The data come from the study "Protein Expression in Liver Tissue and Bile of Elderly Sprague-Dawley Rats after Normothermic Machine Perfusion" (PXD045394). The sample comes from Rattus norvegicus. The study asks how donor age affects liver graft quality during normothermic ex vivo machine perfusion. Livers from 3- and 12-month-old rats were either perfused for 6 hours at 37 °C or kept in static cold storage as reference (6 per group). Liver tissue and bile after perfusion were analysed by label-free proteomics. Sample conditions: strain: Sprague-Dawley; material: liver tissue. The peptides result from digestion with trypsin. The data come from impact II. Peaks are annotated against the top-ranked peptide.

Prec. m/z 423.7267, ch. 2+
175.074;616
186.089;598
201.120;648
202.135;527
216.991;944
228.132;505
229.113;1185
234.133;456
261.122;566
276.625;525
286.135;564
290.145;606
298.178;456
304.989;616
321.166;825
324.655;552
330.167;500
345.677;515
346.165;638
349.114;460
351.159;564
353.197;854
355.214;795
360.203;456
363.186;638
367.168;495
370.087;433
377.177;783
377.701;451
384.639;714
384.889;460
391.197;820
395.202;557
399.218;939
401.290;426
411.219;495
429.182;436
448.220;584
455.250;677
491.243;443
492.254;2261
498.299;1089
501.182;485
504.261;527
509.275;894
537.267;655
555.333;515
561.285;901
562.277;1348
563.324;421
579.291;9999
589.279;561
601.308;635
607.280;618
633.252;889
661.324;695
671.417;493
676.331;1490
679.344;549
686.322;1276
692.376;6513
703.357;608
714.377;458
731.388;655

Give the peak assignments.
290.145 is y5²⁺; 298.178 is internal PLS; 492.254 is y4; 509.275 is b6; 561.285 is y5-H2O; 579.291 is y5; 692.376 is y6

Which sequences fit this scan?
GPLSGPYR
Confidence: 0.95

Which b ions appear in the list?
b6.

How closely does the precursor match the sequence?
With a calculated m/z of 423.7271, the error comes to -0.8 ppm.

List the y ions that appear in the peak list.
y4, y5 and y6.

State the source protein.
Carbonic anhydrase 3 (Ca3, P14141), residues 82 to 89.